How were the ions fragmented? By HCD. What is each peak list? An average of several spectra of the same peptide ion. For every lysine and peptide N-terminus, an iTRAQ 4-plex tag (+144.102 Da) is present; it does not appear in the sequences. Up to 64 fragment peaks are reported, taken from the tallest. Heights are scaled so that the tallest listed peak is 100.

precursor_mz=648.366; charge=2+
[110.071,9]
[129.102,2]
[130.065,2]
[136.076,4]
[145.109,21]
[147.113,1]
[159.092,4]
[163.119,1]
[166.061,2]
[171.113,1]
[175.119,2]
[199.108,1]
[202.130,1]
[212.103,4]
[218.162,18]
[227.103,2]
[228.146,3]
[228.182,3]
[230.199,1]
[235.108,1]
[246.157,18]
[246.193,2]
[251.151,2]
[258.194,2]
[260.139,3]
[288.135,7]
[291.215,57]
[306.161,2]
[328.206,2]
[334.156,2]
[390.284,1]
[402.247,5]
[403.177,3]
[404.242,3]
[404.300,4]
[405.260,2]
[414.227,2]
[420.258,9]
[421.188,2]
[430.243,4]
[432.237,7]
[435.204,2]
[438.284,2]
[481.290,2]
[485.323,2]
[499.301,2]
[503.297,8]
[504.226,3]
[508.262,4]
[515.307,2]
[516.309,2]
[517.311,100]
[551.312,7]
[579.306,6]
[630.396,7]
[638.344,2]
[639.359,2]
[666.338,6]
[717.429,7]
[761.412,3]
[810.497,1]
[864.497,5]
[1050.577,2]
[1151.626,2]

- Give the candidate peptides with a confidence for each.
  TWFSIPEK
Confidence: firm
Other contenders: none close

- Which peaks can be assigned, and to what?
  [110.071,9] [?]
[129.102,2] [?]
[130.065,2] [?]
[136.076,4] [?]
[145.109,21] [intact tag]
[147.113,1] [?]
[159.092,4] [Imm-W]
[163.119,1] [?]
[166.061,2] [?]
[171.113,1] [?]
[175.119,2] [?]
[199.108,1] [internal PE-CO]
[202.130,1] [?]
[212.103,4] [?]
[218.162,18] [a1]
[227.103,2] [internal PE]
[228.146,3] [?]
[228.182,3] [?]
[230.199,1] [?]
[235.108,1] [internal FS]
[246.157,18] [b1]
[246.193,2] [?]
[251.151,2] [?]
[258.194,2] [?]
[260.139,3] [?]
[288.135,7] [?]
[291.215,57] [y1]
[306.161,2] [internal WF-CO]
[328.206,2] [?]
[334.156,2] [internal WF]
[390.284,1] [?]
[402.247,5] [y2-H2O]
[403.177,3] [internal WFS-H2O]
[404.242,3] [a2]
[404.300,4] [?]
[405.260,2] [?]
[414.227,2] [b2-H2O]
[420.258,9] [y2]
[421.188,2] [internal WFS]
[430.243,4] [?]
[432.237,7] [b2]
[435.204,2] [?]
[438.284,2] [?]
[481.290,2] [?]
[485.323,2] [?]
[499.301,2] [y3-H2O]
[503.297,8] [?]
[504.226,3] [?]
[508.262,4] [?]
[515.307,2] [?]
[516.309,2] [?]
[517.311,100] [y3]
[551.312,7] [a3]
[579.306,6] [b3]
[630.396,7] [y4]
[638.344,2] [a4]
[639.359,2] [p-H2O^2]
[666.338,6] [b4]
[717.429,7] [y5]
[761.412,3] [b5-H2O]
[810.497,1] [?]
[864.497,5] [y6]
[1050.577,2] [y7]
[1151.626,2] [?]

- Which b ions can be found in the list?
  b1, b2, b3 and b4.

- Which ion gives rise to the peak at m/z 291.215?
  Ion: y1. m/z: 291.215. Corresponds to the last residue (K), charge 1+.

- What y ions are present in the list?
  y1, y2, y3, y4, y5, y6 and y7.